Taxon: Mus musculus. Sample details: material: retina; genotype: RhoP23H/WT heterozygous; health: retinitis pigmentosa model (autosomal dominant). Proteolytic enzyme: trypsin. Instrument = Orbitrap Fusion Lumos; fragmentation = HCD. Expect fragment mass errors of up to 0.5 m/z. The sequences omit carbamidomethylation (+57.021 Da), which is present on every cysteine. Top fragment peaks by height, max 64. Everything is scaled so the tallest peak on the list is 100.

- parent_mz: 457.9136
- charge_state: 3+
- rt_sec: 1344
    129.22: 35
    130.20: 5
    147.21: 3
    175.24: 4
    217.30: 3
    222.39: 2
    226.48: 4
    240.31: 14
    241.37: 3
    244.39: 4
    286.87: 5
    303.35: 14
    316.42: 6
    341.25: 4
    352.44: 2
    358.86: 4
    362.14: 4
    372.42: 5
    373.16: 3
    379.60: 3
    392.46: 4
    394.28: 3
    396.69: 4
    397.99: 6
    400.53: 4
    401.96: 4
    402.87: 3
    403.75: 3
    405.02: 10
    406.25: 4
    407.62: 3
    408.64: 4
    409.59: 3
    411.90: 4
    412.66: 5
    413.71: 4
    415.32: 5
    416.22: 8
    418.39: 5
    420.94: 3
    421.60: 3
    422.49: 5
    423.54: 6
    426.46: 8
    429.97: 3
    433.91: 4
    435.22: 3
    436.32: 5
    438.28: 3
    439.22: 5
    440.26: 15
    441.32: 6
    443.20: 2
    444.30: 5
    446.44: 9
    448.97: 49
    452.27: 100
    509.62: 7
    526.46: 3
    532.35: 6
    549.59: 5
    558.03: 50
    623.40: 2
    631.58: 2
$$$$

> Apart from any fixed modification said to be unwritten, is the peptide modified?
No, there is none to report.

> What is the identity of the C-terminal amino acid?
R (arginine).

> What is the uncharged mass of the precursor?
That works out to 1370.719 Da: (m/z − 1.00728) × 3.

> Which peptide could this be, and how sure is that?
EKPKEEVNDKR
Conf.: fairly high
Next best: none

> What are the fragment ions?
303.35 = y2; 532.35 = y4; 558.03 = y9++; 240.31 = b2-H2O; 452.27 = precursor-H2O+++

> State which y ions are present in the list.
y2, y4 and y9.

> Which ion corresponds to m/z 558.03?
The peak at m/z 558.03 belongs to y9++, i.e. the last 9 residues (PKEEVNDKR), charge 2+.

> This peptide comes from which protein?
Polycomb complex protein BMI-1 (Bmi1, P25916), residues 150 to 160.

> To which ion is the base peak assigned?
The signal at m/z 452.27 is annotated precursor-H2O+++: the whole peptide after loss of water.